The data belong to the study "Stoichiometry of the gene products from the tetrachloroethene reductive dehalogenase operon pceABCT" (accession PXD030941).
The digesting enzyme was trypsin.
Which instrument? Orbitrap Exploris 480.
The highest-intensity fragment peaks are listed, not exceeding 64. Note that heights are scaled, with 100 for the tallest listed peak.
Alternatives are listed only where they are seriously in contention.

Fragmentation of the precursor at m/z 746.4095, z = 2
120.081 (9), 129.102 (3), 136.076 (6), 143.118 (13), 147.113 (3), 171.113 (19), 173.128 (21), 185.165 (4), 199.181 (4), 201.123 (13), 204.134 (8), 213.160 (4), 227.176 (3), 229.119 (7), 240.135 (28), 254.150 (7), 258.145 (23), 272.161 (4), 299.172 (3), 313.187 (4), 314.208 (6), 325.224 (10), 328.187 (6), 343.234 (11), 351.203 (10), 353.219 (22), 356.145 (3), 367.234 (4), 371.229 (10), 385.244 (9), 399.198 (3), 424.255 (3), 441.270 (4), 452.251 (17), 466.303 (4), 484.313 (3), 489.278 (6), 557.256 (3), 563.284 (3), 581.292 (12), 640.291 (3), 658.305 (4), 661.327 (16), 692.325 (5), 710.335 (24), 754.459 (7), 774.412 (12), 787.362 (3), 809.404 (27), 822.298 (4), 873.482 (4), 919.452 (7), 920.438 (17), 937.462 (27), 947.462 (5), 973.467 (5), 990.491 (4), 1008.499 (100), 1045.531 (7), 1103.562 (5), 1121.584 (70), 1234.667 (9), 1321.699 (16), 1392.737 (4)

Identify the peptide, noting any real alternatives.
VASIIAQVEETFGK, near certain, 99%

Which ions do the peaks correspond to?
y9 at 1008.499 | y10 at 1121.584 | b3-H2O at 240.135 | y7 at 809.404 | y8 at 937.462 | y6 at 710.335 | b3 at 258.145 | b4-H2O at 353.219 | int SI-CO at 173.128 | b2 at 171.113 | y4 at 452.251 | y8-NH3 at 920.438 | y12 at 1321.699 | int SI at 201.123 | a2 at 143.118 | y5 at 581.292 | a4 at 343.234 | b4 at 371.229 | y3 at 351.203 | int ASII at 385.244 | y11 at 1234.667 | Imm-F at 120.081 | y2 at 204.134 | int ASI-H2O at 254.150 | int VE at 229.119 | y8-H2O at 919.452 | int SII at 314.208 | y6-H2O at 692.325 | int ASI at 272.161 | int IAQ at 313.187 | b5-H2O at 466.303 | y13 at 1392.737 | int II-CO at 199.181 | y9-H2O at 990.491 | y5-H2O at 563.284 | y1-H2O at 129.102 | y1 at 147.113 | b5 at 484.313 | int AQV at 299.172 | int II at 227.176